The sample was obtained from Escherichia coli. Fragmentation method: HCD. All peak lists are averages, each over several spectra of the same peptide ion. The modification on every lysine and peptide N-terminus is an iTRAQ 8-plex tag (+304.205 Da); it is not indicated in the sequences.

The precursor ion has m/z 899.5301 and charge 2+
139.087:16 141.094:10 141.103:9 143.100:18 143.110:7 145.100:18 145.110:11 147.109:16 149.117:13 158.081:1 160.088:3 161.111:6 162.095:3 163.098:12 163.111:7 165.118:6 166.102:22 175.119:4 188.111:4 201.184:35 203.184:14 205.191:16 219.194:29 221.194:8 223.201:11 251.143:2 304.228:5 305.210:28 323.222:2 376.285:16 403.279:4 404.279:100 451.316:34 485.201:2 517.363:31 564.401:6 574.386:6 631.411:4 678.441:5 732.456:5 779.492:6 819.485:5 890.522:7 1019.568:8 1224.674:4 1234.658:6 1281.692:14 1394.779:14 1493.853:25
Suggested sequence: VIGGTSAETNLK
Assignment confidence: 0.99
Runners-up: none found
Formula: C64[13C]14H136N20[15N]2O25; Intensity explained: 47%; Bonds covered: 11 of 11
Ion assignments: cleaved tag 305.210 | a1+ 376.285 | b1+ 404.279 | y1+ 451.316 | b2+ 517.363 | y2+ 564.401 | b3+ 574.386 | b4+ 631.411 | y3+ 678.441 | b5+ 732.456 | y4+ 779.492 | b6+ 819.485 | b7+ 890.522 | b8+ 1019.568 | y9+ 1224.674 | b10+ 1234.658 | y10+ 1281.692 | y11+ 1394.779